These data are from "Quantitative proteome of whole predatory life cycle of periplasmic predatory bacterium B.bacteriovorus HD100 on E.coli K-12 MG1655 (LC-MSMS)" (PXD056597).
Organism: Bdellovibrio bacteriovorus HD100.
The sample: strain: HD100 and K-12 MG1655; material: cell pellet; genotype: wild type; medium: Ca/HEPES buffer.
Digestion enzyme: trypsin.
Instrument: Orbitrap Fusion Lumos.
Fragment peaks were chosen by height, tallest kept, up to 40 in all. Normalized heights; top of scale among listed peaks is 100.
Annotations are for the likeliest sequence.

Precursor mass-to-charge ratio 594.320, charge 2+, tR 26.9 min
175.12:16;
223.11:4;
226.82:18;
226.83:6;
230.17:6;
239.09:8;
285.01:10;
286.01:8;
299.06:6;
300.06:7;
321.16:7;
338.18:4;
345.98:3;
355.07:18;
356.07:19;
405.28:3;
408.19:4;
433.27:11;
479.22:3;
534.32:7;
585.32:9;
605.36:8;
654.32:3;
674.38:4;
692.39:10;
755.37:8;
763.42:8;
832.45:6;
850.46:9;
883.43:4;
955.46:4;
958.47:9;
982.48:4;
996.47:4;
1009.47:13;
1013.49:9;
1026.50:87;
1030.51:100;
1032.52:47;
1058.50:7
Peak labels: 175.12 (y1) | 321.16 (y2-NH3) | 338.18 (y2) | 405.28 (a1) | 408.19 (y3-NH3) | 433.27 (b1) | 479.22 (y4-NH3) | 534.32 (b2) | 585.32 (precursor-H2O^2) | 605.36 (b3) | 654.32 (y6) | 674.38 (b4-H2O) | 692.39 (b4) | 755.37 (y7) | 763.42 (b5) | 832.45 (b6-H2O) | 850.46 (b6)
Peptide: [TMTpro]-QTASASYR (confidence 0.99)
Monoisotopic mass: 1186.6267 Da; Explained intensity: 23%; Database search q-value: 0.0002; Organism: Bdellovibrio bacteriovorus; Measured neutral mass: 1186.625 Da; Order not shown by the fragments: none